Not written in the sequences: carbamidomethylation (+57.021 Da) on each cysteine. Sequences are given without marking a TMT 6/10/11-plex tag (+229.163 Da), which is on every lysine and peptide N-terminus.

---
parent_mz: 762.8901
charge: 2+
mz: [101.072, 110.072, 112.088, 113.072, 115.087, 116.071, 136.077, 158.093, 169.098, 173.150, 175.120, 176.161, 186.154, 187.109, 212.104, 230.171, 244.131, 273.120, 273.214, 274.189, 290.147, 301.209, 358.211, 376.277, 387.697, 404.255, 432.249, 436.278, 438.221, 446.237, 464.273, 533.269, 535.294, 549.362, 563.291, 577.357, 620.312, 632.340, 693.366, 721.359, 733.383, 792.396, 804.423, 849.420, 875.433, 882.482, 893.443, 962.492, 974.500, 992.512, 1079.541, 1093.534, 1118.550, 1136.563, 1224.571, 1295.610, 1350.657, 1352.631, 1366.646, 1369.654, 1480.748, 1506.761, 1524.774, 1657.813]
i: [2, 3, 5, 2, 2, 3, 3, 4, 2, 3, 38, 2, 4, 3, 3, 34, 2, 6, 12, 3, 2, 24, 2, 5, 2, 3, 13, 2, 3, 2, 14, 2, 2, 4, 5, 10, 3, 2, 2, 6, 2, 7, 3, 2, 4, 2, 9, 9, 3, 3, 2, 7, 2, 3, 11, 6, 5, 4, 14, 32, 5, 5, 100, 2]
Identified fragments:
175.12 → y1 +R
290.15 → y2 +D
446.24 → y4 +GV
533.27 → y5 +S
632.34 → y6 +V
733.38 → y7 +T
804.42 → y8 +A
962.49 → y10 +GT
1093.53 → y11 +M
1224.57 → y12 +M
301.21 → b1 +A
432.25 → b2 +M
563.29 → b3 +M
620.31 → b4 +G
721.36 → b5 +T
792.40 → b6 +A
893.44 → b7 +T
992.51 → b8 +V
1079.54 → b9 +S
1136.56 → b10 +G
1350.66 → b12 +VD
158.09 → y1-17
273.12 → y2-17
875.43 → b7-18
974.50 → b8-18
1118.55 → b10-18
273.21 → a1
404.26 → a2
535.29 → a3
693.37 → a5
1524.77 → prec
244.13 → VSG internal
112.09 → imm R-17
230.17 → tag ion
Candidate: AMMGTATVSGVDR (confidence 99%)
Chemical formula: C59[13C]4H110N17[15N]O21S2
Mass error: +1.2 ppm
Matched intensity: 69%
Cleavages seen: 12 of 12
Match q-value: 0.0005
Species: Cupriavidus necator
Observed mass: 1523.766 Da

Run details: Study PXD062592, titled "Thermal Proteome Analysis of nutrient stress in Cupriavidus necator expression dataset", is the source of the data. Species: Cupriavidus necator H16. The study examines how Cupriavidus necator H16 responds to nitrogen limitation, which induces PHA bioplastic production. Cells were grown 48 h in minimal gluconate medium with full or limited ammonium. They were compared by expression proteomics and by TMT-labelled thermal proteome profiling of intact cells across a heat gradient. Experimental condition: strain: H16; material: cells. The enzyme used for digestion was trypsin. Instrument: Q Exactive. Multiply charged fragments may be listed at their singly charged m/z, since the data were charge-deconvoluted.